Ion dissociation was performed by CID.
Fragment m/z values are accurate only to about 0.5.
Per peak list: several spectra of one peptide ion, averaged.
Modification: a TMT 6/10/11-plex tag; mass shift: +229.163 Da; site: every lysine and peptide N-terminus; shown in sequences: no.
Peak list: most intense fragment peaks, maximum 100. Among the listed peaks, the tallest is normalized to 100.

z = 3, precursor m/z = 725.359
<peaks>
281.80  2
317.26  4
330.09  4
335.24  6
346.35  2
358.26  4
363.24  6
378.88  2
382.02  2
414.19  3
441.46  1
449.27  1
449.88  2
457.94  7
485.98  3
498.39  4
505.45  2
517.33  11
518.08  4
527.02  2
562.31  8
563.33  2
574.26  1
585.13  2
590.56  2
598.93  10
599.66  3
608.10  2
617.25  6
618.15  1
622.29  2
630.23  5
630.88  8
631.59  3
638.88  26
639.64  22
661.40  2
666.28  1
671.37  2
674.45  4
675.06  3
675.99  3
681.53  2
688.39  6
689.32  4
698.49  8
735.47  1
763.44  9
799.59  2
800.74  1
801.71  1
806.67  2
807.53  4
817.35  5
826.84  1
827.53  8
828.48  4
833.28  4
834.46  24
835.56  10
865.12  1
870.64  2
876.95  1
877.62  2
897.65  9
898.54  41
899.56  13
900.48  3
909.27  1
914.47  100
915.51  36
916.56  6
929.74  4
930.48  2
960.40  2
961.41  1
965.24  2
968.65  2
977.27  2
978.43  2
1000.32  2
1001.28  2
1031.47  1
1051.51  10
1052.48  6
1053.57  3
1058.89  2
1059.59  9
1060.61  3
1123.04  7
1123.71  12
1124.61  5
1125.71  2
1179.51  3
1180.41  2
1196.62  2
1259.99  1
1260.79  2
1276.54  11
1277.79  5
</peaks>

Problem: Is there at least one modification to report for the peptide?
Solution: Yes, namely oxidation on M2.

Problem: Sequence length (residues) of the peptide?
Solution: It has 19 residues.

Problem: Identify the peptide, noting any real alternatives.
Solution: QM(ox)GPPAAPGAHPENQEAAR
Chance of being right: 99%

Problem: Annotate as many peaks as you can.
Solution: y3 (317.26), y6 (688.39), y7 (817.35), y8 (914.47), y9 (1051.51), y11 (1179.51), y11^2+ (590.56), y12 (1276.54), y12^2+ (638.88), y13^2+ (674.45), b1 (358.26), b6 (827.53), b7 (898.54), b10 (1123.71), b17^2+ (965.24), y9-18^2+ (517.33), y6 iso1 (689.32), b6 iso1 (828.48), b7 iso1 (899.56), y8 iso1 (915.51), b10 iso1 (1124.61), y11 iso1 (1180.41)

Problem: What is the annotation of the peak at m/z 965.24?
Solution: What appears at m/z 965.24 is b17^2+, namely the first 17 residues (QMGPPAAPGAHPENQEA), charge 2+.

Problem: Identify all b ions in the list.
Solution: b1, b6, b7, b10 and b17.

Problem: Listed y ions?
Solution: y3, y6, y7, y8, y9, y11, y12 and y13.